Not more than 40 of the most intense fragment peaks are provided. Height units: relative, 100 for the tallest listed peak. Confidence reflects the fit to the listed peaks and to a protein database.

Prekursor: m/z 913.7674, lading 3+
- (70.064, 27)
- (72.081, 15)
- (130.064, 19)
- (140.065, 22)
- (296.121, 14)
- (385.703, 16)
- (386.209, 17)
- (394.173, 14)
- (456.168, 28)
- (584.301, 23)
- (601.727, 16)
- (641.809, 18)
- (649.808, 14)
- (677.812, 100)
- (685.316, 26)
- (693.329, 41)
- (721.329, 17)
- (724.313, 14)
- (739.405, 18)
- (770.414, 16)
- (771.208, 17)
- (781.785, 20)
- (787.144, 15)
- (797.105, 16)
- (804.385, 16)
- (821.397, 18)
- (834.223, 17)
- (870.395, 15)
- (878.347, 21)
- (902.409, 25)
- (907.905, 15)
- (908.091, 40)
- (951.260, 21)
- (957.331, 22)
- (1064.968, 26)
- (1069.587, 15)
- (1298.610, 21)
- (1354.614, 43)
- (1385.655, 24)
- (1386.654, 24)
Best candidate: ILHDLFWQNMSPEGGDEPAGALADR
Conf.: 0.90
Chemical formula: C120H179N33O39S; Calculated mass: 2738.2759 Da; Cleavages seen: 6 of 24; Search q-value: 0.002; Residues whose order the peaks leave open: I1-F6, Q8-N9, P12-E17, P18-R25
Explained peaks: 70.064 [imm(P)] | 385.703 [y8^2] | 456.168 [int. PEGGD] | 584.301 [b9^2] | 649.808 [b10^2] | 677.812 [y14^2] | 693.329 [b11^2] | 721.329 [y15^2] | 739.405 [b6] | 770.414 [y8] | 907.905 [y18^2] | 908.091 [p-17^3] | 1298.610 [b10] | 1354.614 [y14] | 1385.655 [b11] | 1386.654 [b11 iso1]

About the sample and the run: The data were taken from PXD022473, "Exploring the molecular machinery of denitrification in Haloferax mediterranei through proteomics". Sample from Haloferax mediterranei ATCC 33500. The protein sample was treated with trypsin for digestion. How were the ions fragmented? By CID.